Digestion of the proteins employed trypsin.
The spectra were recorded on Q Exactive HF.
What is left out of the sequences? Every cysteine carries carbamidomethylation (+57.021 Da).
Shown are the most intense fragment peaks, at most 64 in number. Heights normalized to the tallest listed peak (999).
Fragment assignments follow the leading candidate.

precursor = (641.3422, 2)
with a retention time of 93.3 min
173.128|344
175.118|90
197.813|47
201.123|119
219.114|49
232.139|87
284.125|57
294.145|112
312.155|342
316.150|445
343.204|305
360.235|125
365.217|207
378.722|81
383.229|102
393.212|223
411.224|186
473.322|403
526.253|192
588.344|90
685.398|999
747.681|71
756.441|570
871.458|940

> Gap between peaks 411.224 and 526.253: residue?
With a residue mass of 115.027, aspartate (D) matches the gap of 115.029.

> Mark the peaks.
  175.12 y1 +R
  232.14 y2 +G
  360.24 y3 +K
  473.32 y4 +I
  588.34 y5 +D
  685.40 y6 +P
  343.20 y6^2
  756.44 y7 +A
  378.72 y7^2
  871.46 y8 +D
  312.16 b3 +[-17.0265]-QVT
  411.22 b4 +V
  526.25 b5 +D
  294.15 b3-H2O
  393.21 b4-H2O
  383.23 a4
  173.13 int VT-CO
  201.12 int VT
  284.13 int DAP
  316.15 int TVD

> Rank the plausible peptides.
[-17.0265]-QVTVDAPDIKGR
ID confidence: 0.99
Next best: none close

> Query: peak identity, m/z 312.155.
Assignment for m/z 312.155: b3, i.e. the first 3 residues (QVT), charge 1+.

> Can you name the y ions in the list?
y1, y2, y3, y4, y5, y6, y7 and y8.

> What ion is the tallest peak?
m/z 685.398: y6, the last 6 residues (PDIKGR), charge 1+.

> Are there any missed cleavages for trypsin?
The count is 1, after K10.